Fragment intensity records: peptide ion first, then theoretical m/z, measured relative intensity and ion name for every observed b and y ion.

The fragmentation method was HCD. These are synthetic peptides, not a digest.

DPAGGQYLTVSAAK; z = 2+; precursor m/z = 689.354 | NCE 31
mz 147.113 intensity 140 ann y1
mz 213.087 intensity 919 ann b2
mz 218.150 intensity 190 ann y2
mz 284.124 intensity 729 ann b3
mz 289.187 intensity 150 ann y3
mz 341.146 intensity 290 ann b4
mz 376.219 intensity 559 ann y4
mz 398.167 intensity 220 ann b5
mz 475.287 intensity 230 ann y5
mz 526.226 intensity 230 ann b6
mz 576.335 intensity 500 ann y6
mz 583.314 intensity 10 ann y12^2+
mz 631.841 intensity 450 ann y13^2+
mz 689.289 intensity 100 ann b7
mz 689.419 intensity 350 ann y7
mz 802.373 intensity 110 ann b8
mz 852.483 intensity 549 ann y8
mz 903.421 intensity 40 ann b9
mz 980.541 intensity 150 ann y9
mz 1002.489 intensity 20 ann b10
mz 1037.563 intensity 370 ann y10
mz 1094.584 intensity 999 ann y11
mz 1165.621 intensity 440 ann y12

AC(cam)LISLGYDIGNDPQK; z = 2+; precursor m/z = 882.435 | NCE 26
mz 147.113 intensity 20 ann y1
mz 232.075 intensity 370 ann b2
mz 345.159 intensity 829 ann b3
mz 372.224 intensity 280 ann y3
mz 458.243 intensity 200 ann b4
mz 487.251 intensity 60 ann y4
mz 545.275 intensity 150 ann b5
mz 601.294 intensity 50 ann y5
mz 653.817 intensity 20 ann y12^2+
mz 658.315 intensity 250 ann y6
mz 710.359 intensity 20 ann y13^2+
mz 715.381 intensity 40 ann b7
mz 766.901 intensity 30 ann y14^2+
mz 771.400 intensity 160 ann y7
mz 878.444 intensity 20 ann b8
mz 886.427 intensity 230 ann y8
mz 993.471 intensity 40 ann b9
mz 1049.490 intensity 250 ann y9
mz 1106.511 intensity 999 ann y10
mz 1219.595 intensity 240 ann y11
mz 1306.627 intensity 739 ann y12
mz 1392.646 intensity 20 ann b13
mz 1419.711 intensity 160 ann y13
mz 1532.796 intensity 50 ann y14

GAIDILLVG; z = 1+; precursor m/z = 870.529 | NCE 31
mz 129.066 intensity 20 ann b2
mz 242.150 intensity 170 ann b3
mz 357.177 intensity 859 ann b4
mz 470.261 intensity 999 ann b5
mz 583.345 intensity 839 ann b6
mz 696.429 intensity 250 ann b7
mz 795.497 intensity 60 ann b8

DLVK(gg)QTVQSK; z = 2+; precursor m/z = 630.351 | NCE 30
mz 147.113 intensity 120 ann y1
mz 229.118 intensity 999 ann b2
mz 234.145 intensity 430 ann y2
mz 328.187 intensity 180 ann b3
mz 362.203 intensity 300 ann y3
mz 449.753 intensity 10 ann b7^2+
mz 461.272 intensity 220 ann y4
mz 466.762 intensity 539 ann y7^2+
mz 516.296 intensity 889 ann y8^2+
mz 562.320 intensity 450 ann y5
mz 570.325 intensity 110 ann b4
mz 572.838 intensity 90 ann y9^2+
mz 690.378 intensity 699 ann y6
mz 698.383 intensity 50 ann b5
mz 799.431 intensity 30 ann b6
mz 898.499 intensity 50 ann b7
mz 932.516 intensity 879 ann y7
mz 1026.558 intensity 30 ann b8
mz 1031.584 intensity 260 ann y8

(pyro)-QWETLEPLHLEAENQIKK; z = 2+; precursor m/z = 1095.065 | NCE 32
mz 147.113 intensity 120 ann y1
mz 275.208 intensity 589 ann y2
mz 298.119 intensity 539 ann b2
mz 388.292 intensity 140 ann y3
mz 427.161 intensity 500 ann b3
mz 516.350 intensity 60 ann y4
mz 528.209 intensity 999 ann b4
mz 605.333 intensity 250 ann y10^2+
mz 630.393 intensity 180 ann y5
mz 641.293 intensity 230 ann b5
mz 661.875 intensity 50 ann y11^2+
mz 710.401 intensity 519 ann y12^2+
mz 759.436 intensity 90 ann y6
mz 770.336 intensity 150 ann b6
mz 774.923 intensity 70 ann y13^2+
mz 830.473 intensity 220 ann y7
mz 831.465 intensity 120 ann y14^2+
mz 881.989 intensity 80 ann y15^2+
mz 901.423 intensity 40 ann b15^2+
mz 946.510 intensity 20 ann y16^2+
mz 959.516 intensity 270 ann y8
mz 1072.600 intensity 300 ann y9
mz 1117.531 intensity 160 ann b9
mz 1209.659 intensity 270 ann y10
mz 1230.615 intensity 80 ann b10
mz 1322.743 intensity 60 ann y11
mz 1359.658 intensity 110 ann b11
mz 1419.795 intensity 679 ann y12
mz 1430.695 intensity 60 ann b12
mz 1548.838 intensity 130 ann y13
mz 1559.738 intensity 90 ann b13
mz 1661.922 intensity 30 ann y14
mz 1673.781 intensity 60 ann b14
mz 1801.839 intensity 100 ann b15

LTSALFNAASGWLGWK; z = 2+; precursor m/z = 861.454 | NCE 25
mz 147.113 intensity 140 ann y1
mz 215.139 intensity 109 ann b2
mz 333.192 intensity 78 ann y2
mz 373.208 intensity 359 ann b4
mz 390.214 intensity 375 ann y3
mz 486.292 intensity 250 ann b5
mz 503.298 intensity 234 ann y4
mz 633.361 intensity 140 ann b6
mz 675.354 intensity 16 ann y12^2+
mz 689.377 intensity 94 ann y5
mz 710.872 intensity 16 ann y13^2+
mz 746.398 intensity 265 ann y6
mz 747.404 intensity 187 ann b7
mz 754.388 intensity 78 ann y14^2+
mz 804.912 intensity 47 ann y15^2+
mz 818.441 intensity 140 ann b8
mz 833.430 intensity 765 ann y7
mz 889.478 intensity 78 ann b9
mz 904.468 intensity 702 ann y8
mz 975.505 intensity 421 ann y9
mz 976.510 intensity 265 ann b10
mz 1089.548 intensity 827 ann y10
mz 1219.611 intensity 109 ann b12
mz 1236.616 intensity 999 ann y11
mz 1332.695 intensity 31 ann b13
mz 1349.700 intensity 297 ann y12
mz 1420.737 intensity 31 ann y13
mz 1507.769 intensity 78 ann y14

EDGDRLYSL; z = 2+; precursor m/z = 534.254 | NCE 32
mz 132.102 intensity 699 ann y1
mz 219.134 intensity 999 ann y2
mz 245.077 intensity 60 ann b2
mz 382.197 intensity 40 ann y3
mz 573.226 intensity 140 ann b5
mz 651.382 intensity 60 ann y5
mz 686.310 intensity 200 ann b6
mz 766.409 intensity 50 ann y6
mz 823.431 intensity 569 ann y7
mz 849.374 intensity 380 ann b7
mz 936.406 intensity 180 ann b8
mz 938.458 intensity 200 ann y8

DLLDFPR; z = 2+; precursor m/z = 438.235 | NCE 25
mz 175.119 intensity 20 ann y1
mz 229.118 intensity 509 ann b2
mz 272.172 intensity 70 ann y2
mz 324.179 intensity 70 ann y5^2+
mz 342.202 intensity 30 ann b3
mz 419.240 intensity 380 ann y3
mz 457.229 intensity 10 ann b4
mz 534.267 intensity 659 ann y4
mz 647.351 intensity 999 ann y5

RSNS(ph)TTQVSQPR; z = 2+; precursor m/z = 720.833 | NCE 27
mz 175.119 intensity 130 ann y1
mz 244.140 intensity 170 ann b2
mz 272.172 intensity 749 ann y2
mz 358.183 intensity 150 ann b3
mz 400.230 intensity 200 ann y3
mz 487.262 intensity 529 ann y4
mz 586.331 intensity 370 ann y5
mz 714.389 intensity 340 ann y6
mz 815.437 intensity 240 ann y7
mz 855.336 intensity 190 ann b7
mz 916.485 intensity 999 ann y8
mz 954.404 intensity 340 ann b8
mz 1169.495 intensity 500 ann b10
mz 1284.558 intensity 140 ann y11

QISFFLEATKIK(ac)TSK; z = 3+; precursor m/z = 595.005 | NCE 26
mz 147.113 intensity 30 ann y1
mz 234.145 intensity 30 ann y2
mz 242.150 intensity 90 ann b2
mz 335.193 intensity 40 ann y3
mz 373.742 intensity 30 ann y6^2+
mz 424.266 intensity 40 ann y7^2+
mz 459.785 intensity 110 ann y8^2+
mz 505.298 intensity 50 ann y4
mz 524.306 intensity 190 ann y9^2+
mz 580.848 intensity 470 ann y10^2+
mz 618.382 intensity 90 ann y5
mz 654.382 intensity 979 ann y11^2+
mz 727.916 intensity 270 ann y12^2+
mz 746.477 intensity 50 ann y6
mz 771.432 intensity 999 ann y13^2+
mz 818.951 intensity 20 ann b14^2+
mz 827.974 intensity 60 ann y14^2+
mz 847.525 intensity 60 ann y7
mz 918.562 intensity 80 ann y8
mz 1047.604 intensity 60 ann y9
mz 1160.688 intensity 10 ann y10

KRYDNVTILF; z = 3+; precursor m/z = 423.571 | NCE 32
mz 166.086 intensity 999 ann y1
mz 279.170 intensity 70 ann y2
mz 339.172 intensity 30 ann b5^2+
mz 388.706 intensity 80 ann b6^2+
mz 439.230 intensity 100 ann b7^2+
mz 495.772 intensity 50 ann b8^2+
mz 563.294 intensity 80 ann b4
mz 677.337 intensity 150 ann b5
mz 776.405 intensity 130 ann b6
mz 877.453 intensity 220 ann b7
mz 990.537 intensity 110 ann b8

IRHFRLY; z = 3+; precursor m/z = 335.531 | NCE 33
mz 182.081 intensity 462 ann y1
mz 204.129 intensity 134 ann b3^2+
mz 270.192 intensity 626 ann b2
mz 295.165 intensity 134 ann y2
mz 299.671 intensity 164 ann y4^2+
mz 355.714 intensity 283 ann b5^2+
mz 368.200 intensity 209 ann y5^2+
mz 407.251 intensity 298 ann b3
mz 446.251 intensity 462 ann y6^2+
mz 451.266 intensity 432 ann y3
mz 598.335 intensity 999 ann y4
mz 735.394 intensity 149 ann y5

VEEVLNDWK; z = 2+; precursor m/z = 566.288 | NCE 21
mz 147.113 intensity 40 ann y1
mz 229.118 intensity 979 ann b2
mz 333.192 intensity 140 ann y2
mz 358.161 intensity 320 ann b3
mz 448.219 intensity 60 ann y3
mz 452.232 intensity 40 ann y7^2+
mz 457.229 intensity 160 ann b4
mz 516.753 intensity 80 ann y8^2+
mz 562.262 intensity 250 ann y4
mz 570.313 intensity 70 ann b5
mz 675.346 intensity 400 ann y5
mz 684.356 intensity 20 ann b6
mz 774.414 intensity 290 ann y6
mz 799.383 intensity 50 ann b7
mz 903.457 intensity 999 ann y7
mz 985.463 intensity 10 ann b8
mz 1032.500 intensity 160 ann y8

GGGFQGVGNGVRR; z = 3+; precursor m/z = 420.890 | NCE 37
mz 115.050 intensity 170 ann b2
mz 172.072 intensity 140 ann b3
mz 175.119 intensity 609 ann y1
mz 244.159 intensity 30 ann y4^2+
mz 301.180 intensity 40 ann y5^2+
mz 319.140 intensity 20 ann b4
mz 329.691 intensity 280 ann y6^2+
mz 331.220 intensity 30 ann y2
mz 379.225 intensity 140 ann y7^2+
mz 407.736 intensity 999 ann y8^2+
mz 471.765 intensity 400 ann y9^2+
mz 487.310 intensity 40 ann y4
mz 545.299 intensity 60 ann y10^2+
mz 573.810 intensity 60 ann y11^2+
mz 601.353 intensity 20 ann y5
mz 658.374 intensity 200 ann y6
mz 814.464 intensity 20 ann y8